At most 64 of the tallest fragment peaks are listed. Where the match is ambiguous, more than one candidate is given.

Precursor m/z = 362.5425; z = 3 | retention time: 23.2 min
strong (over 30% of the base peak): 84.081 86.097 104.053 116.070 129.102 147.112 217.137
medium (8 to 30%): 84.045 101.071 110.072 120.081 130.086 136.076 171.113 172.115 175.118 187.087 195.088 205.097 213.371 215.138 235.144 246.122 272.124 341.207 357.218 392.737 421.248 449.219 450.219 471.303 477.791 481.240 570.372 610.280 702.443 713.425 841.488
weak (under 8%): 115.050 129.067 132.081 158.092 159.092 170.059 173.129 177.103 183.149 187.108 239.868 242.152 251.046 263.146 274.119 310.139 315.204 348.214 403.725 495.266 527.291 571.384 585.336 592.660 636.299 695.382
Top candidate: MLGAE(me)VRPAK (prob. 0.90)
PTMs: methylation on E5; Intensity explained: 59%; Backbone bonds with an ion: 8 of 9; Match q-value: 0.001; Source protein: Tryptophan synthase beta chain (trpB, A0ABY0U2C0); Position in protein: 153-162; Precursor neutral mass: 1084.606 Da; Residues whose order the peaks leave open: P8-A9
Ion assignments: 84.081 = imm. K-NH3 | 86.097 = imm. L/I | 101.071 = int(GA-CO) | 104.053 = imm. M | 129.067 = int(GA) | 129.102 = y1-H2O | 130.086 = y1-NH3 | 147.112 = y1 | 171.113 = int(LG) | 217.137 = a2 | 242.152 = int(LGA) | 272.124 = int(GAE(me)) | 315.204 = y3 | 348.214 = y6-H2O(2+) | 357.218 = y6(2+) | 392.737 = y7(2+) | 421.248 = y8(2+) | 471.303 = y4 | 477.791 = y9(2+) | 570.372 = y5 | 713.425 = y6 | 841.488 = y8

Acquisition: Origin (species): Maribacter sp. MAR_2009_72. The sample: strain: MAR_2009_72 (DSM 29384); material: cells; medium: HaHa_100V with 0.3 g/L casamino acids; treatment: galactose; dose: 2 g/L; time: harvest at OD600 0.25. Digest: trypsin. Acquisition details: instrument Q Exactive HF, fragmentation HCD.